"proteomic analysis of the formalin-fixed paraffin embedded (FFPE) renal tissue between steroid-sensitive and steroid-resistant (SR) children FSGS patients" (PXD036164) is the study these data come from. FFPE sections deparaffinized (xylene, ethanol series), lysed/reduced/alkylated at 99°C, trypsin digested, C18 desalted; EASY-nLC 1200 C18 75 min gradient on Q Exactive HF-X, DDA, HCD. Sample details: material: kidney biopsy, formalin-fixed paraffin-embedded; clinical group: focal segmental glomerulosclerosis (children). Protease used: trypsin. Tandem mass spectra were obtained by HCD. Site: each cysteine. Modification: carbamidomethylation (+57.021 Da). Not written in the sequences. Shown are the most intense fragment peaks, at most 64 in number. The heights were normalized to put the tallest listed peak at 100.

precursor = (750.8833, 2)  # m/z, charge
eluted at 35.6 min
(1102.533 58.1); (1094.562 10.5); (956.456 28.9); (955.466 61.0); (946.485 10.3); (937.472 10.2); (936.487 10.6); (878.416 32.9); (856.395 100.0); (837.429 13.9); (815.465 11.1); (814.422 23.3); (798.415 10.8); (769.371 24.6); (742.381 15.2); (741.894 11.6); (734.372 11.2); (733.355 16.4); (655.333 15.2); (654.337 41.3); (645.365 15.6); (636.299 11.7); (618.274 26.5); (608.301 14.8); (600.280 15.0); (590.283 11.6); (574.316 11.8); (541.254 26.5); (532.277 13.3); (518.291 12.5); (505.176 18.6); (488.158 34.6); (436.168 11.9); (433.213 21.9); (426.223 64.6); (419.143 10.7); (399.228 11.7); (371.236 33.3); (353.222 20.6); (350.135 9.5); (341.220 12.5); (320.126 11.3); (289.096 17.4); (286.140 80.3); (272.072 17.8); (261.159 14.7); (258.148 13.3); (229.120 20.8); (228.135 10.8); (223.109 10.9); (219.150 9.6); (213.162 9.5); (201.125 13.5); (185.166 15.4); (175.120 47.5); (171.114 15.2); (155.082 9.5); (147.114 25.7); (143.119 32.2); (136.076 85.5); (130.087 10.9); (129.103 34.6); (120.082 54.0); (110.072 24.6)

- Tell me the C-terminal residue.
  R, arginine.

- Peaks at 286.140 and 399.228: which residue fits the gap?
  The two peaks differ by 113.088; this matches leucine or isoleucine (L/I), residue mass 113.084.

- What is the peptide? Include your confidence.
  LDGLFVSDLN(deam)GGHR 99%

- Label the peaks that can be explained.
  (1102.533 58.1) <y10>; (1094.562 10.5) <?>; (956.456 28.9) <?>; (955.466 61.0) <y9>; (946.485 10.3) <?>; (937.472 10.2) <?>; (936.487 10.6) <?>; (878.416 32.9) <?>; (856.395 100.0) <y8>; (837.429 13.9) <?>; (815.465 11.1) <?>; (814.422 23.3) <?>; (798.415 10.8) <?>; (769.371 24.6) <y7>; (742.381 15.2) <?>; (741.894 11.6) <?>; (734.372 11.2) <?>; (733.355 16.4) <?>; (655.333 15.2) <?>; (654.337 41.3) <y6>; (645.365 15.6) <b6>; (636.299 11.7) <?>; (618.274 26.5) <?>; (608.301 14.8) <?>; (600.280 15.0) <?>; (590.283 11.6) <?>; (574.316 11.8) <?>; (541.254 26.5) <y5>; (532.277 13.3) <?>; (518.291 12.5) <?>; (505.176 18.6) <?>; (488.158 34.6) <?>; (436.168 11.9) <?>; (433.213 21.9) <int(DGLF)>; (426.223 64.6) <y4>; (419.143 10.7) <?>; (399.228 11.7) <b4>; (371.236 33.3) <?>; (353.222 20.6) <?>; (350.135 9.5) <?>; (341.220 12.5) <?>; (320.126 11.3) <?>; (289.096 17.4) <?>; (286.140 80.3) <b3>; (272.072 17.8) <?>; (261.159 14.7) <int(LF)>; (258.148 13.3) <a3>; (229.120 20.8) <b2>; (228.135 10.8) <?>; (223.109 10.9) <?>; (219.150 9.6) <?>; (213.162 9.5) <?>; (201.125 13.5) <a2>; (185.166 15.4) <?>; (175.120 47.5) <y1>; (171.114 15.2) <int(GL)>; (155.082 9.5) <?>; (147.114 25.7) <?>; (143.119 32.2) <int(GL-CO)>; (136.076 85.5) <?>; (130.087 10.9) <?>; (129.103 34.6) <?>; (120.082 54.0) <immonium F>; (110.072 24.6) <immonium H>